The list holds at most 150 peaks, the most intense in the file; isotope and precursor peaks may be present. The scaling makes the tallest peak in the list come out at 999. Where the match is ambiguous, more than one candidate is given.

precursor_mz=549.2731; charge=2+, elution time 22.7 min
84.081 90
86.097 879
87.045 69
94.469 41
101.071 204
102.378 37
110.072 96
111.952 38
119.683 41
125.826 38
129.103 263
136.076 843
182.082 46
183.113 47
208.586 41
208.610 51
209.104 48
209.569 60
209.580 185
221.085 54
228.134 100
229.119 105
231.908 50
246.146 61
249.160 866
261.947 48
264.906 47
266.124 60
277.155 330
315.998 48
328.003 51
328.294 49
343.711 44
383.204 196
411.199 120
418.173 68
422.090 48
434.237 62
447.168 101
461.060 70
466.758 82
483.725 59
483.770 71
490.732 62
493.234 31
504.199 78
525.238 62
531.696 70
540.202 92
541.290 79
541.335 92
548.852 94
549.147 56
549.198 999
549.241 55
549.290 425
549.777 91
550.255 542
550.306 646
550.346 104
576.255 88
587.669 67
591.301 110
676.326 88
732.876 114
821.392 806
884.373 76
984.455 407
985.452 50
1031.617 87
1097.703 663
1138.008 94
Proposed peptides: {"IYTEHAHQV": "very high"}
Molecular formula: C49H72N14O15; Monoisotopic mass: 1096.5302 Da; Error: +1.4 ppm; Backbone bonds with an ion: 6 of 8; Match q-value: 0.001; Protein match: WD repeat-containing protein 1 (WDR1, O75083); Position in protein: 53-61; Protein's organism: Homo sapiens; Measured neutral mass: 1096.532 Da
Fragment annotation: imm(L/I) at 86.10, imm(Q) at 101.07, imm(H) at 110.07, imm(Y) at 136.08, internal HA at 209.10, y2-H2O at 228.13, y2-NH3 at 229.12, y2 at 246.15, a2 at 249.16, internal HQ at 266.12, b2 at 277.16, y3 at 383.20, y7++ at 411.20, y8-H2O++ at 483.73, b8++ at 490.73, y5 at 591.30, y7 at 821.39, y8 at 984.46, y8 isotope at 985.45

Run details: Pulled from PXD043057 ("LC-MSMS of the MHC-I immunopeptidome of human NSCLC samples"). The sample was obtained from Homo sapiens. The sample: material: lung tumor tissue; clinical group: non-small cell lung carcinoma; extract: MHC class I immunoprecipitation (W6/32), eluted peptides. No protease was added before measurement. These spectra were measured on orbitrap.